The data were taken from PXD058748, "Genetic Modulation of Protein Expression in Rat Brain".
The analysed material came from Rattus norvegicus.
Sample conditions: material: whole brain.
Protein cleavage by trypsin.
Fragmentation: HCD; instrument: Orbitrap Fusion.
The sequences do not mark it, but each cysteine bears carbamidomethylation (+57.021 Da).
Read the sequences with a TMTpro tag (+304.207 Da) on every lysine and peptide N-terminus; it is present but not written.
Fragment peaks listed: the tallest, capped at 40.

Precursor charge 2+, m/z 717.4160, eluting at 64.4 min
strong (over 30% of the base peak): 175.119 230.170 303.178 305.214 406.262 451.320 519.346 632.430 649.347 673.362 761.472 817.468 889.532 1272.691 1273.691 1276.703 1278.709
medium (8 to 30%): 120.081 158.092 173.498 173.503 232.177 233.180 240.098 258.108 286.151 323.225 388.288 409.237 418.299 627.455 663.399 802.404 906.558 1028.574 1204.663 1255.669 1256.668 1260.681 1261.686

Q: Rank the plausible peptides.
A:
  TLIEQIEQR, probability 99%

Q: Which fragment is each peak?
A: 158.09: y1-NH3 | 175.12: y1 | 286.15: y2-NH3 | 303.18: y2 | 305.21: intact tag | 406.26: b1 | 519.35: b2 | 632.43: b3 | 673.36: y5 | 761.47: b4 | 802.40: y6 | 889.53: b5 | 1028.57: y8